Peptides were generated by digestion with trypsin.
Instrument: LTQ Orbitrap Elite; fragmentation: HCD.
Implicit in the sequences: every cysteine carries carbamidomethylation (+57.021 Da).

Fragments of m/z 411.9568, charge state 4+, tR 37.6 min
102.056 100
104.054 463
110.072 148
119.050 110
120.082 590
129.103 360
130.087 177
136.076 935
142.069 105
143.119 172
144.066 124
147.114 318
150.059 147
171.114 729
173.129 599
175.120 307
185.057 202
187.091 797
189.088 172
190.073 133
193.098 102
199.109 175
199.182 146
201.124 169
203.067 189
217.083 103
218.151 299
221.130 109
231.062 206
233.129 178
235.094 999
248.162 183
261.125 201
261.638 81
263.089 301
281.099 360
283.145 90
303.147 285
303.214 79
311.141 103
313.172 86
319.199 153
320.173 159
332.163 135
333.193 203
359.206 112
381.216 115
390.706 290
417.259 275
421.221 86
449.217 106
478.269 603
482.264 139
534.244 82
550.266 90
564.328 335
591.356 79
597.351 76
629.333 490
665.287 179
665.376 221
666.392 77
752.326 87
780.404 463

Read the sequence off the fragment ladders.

Since the precursor at m/z 411.9568 has charge 4+, its neutral mass is 1643.798 Da.

Reading the y ions from the C-terminus, with water plus a proton (19.018) as the start:
y1 175.120: +156.102 = R
y2 303.214: +128.094 = K
y3 417.259: +114.045 = N
y4 564.328: +147.069 = F
y5 665.376: +101.048 = T
y6 780.404: +115.028 = D
Remainder from the last y ion to MH+: 864.40 = a gap (residues unknown)

b ions in order from the N-terminus, measured from a proton (1.007):
b2 320.173: +319.166 = a mass that would fit R + Y
b3 449.217: +129.044 = E
b4 550.266: +101.049 = T
b5 665.287: +115.021 = D
b6 752.326: +87.039 = S

The complement of y 780.404 lies 113.08 from b 752.326: L/I

These singly charged ions give only part of the sequence: [gap 319.166]ETDSLDTFNKR. L = Leu or Ile.

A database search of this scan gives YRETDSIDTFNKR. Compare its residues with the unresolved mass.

YR weighs 319.164, for the gap of 319.166.
Its calculated mass is 1643.790 Da, and the precursor gives 1643.798.

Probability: 99%
Ions assigned: imm E at 102.056, imm F at 120.082, imm Y at 136.076, y1 at 175.120, b2-17 at 303.147, y2 at 303.214, b2 at 320.173, y11^4 at 332.163, y5^2 at 333.193, y6^2 at 390.706, y3 at 417.259, a3 at 421.221, b3 at 449.217, b4 at 550.266, y4 at 564.328, b5 at 665.287, y5 at 665.376, b6 at 752.326, y6 at 780.404